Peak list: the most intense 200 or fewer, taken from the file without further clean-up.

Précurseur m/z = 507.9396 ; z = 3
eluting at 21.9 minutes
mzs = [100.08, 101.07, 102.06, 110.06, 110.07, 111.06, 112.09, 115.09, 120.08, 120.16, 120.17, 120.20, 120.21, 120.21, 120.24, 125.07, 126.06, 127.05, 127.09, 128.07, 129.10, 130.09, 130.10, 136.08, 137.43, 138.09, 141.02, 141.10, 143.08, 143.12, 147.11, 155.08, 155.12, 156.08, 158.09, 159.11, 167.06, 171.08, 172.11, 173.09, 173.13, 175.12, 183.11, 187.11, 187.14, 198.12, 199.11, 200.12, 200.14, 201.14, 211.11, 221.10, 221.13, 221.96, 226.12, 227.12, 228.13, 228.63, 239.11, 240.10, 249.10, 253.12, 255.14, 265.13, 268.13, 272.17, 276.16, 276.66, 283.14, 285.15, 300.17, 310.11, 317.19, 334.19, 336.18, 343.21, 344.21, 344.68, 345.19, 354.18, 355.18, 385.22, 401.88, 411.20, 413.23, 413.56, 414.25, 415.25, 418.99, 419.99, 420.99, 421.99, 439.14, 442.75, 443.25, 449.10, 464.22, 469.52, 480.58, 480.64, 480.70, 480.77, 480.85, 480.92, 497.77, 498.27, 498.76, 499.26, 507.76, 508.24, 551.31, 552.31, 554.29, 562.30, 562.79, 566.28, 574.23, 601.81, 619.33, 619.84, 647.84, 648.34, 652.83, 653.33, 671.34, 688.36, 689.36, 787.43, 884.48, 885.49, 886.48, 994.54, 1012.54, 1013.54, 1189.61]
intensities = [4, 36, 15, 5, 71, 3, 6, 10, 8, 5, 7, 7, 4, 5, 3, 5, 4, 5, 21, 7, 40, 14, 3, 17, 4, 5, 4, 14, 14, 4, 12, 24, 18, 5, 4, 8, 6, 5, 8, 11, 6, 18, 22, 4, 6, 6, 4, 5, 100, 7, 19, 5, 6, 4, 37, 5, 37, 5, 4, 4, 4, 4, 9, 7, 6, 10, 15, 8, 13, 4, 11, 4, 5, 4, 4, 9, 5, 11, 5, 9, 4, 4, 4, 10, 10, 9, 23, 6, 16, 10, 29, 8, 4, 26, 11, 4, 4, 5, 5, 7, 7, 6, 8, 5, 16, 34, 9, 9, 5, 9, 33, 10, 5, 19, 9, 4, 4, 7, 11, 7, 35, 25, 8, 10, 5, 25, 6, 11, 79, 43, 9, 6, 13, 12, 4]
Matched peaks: y(1)+ +R 175.12, y(2)+ +P 272.17, y(3)+ +A 343.21, y(3)++ 172.11, y(4)+ +A 414.25, y(5)+ +H 551.31, y(5)++ 276.16, y(6)+ +H 688.36, y(6)++ 344.68, y(7)+ +V 787.43, y(8)+ +P 884.48, y(8)++ 442.75, y(9)+ +Q 1012.54, y(11)++ +PQ 619.33, y(12)++ +G 647.84, b(2)+ +NL 228.13, b(3)+ +G 285.15, y(1)-NH3+ 158.09, y(2)-NH3+ 255.14, y(6)-NH3+ 671.34, y(9)-NH3++ 498.27, y(10)-NH3++ 562.30, b(2)-NH3+ 211.11, b(3)-NH3+ 268.13, a(2)+ 200.14, AA-CO internal 115.09, GP-CO internal 127.09, AA internal 143.08, GP internal 155.08, PQ-CO internal 198.12, PQ internal 226.12, GPQ internal 283.14, PVH internal 334.19, PQQ internal 354.18, GPQQ internal 411.20, immonium Q 101.07, immonium H 110.07, immonium R-NH3 112.09, a(2)+ isotope 201.14, PQ internal isotope 227.12, y(5)++ isotope 276.66, y(3)+ isotope 344.21, y(6)++ isotope 345.19, PQQ internal isotope 355.18, y(4)+ isotope 415.25, y(8)++ isotope 443.25, y(9)-NH3++ isotope 498.76, y(9)-NH3++ 2nd isotope 499.26, y(5)+ isotope 552.31, y(12)++ isotope 648.34, y(6)+ isotope 689.36, y(8)+ isotope 885.49, y(8)+ 2nd isotope 886.48, y(9)+ isotope 1013.54
Candidates, best first:
* NLGPQQPVHHAAPR (99%)
Modifications: none; Chemical formula: C66H104N24O18; Theoretical neutral mass: 1520.7960 Da; Mass error: +0.6 ppm; Bonds covered: 11 of 13; Protein's organism: Drosophila melanogaster; Residues the ladder does not order: N1-L2, P4-Q5

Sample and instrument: The sample is from Drosophila melanogaster. Digestion of the proteins employed trypsin. MS2 spectra: HCD, acquired on Q Exactive.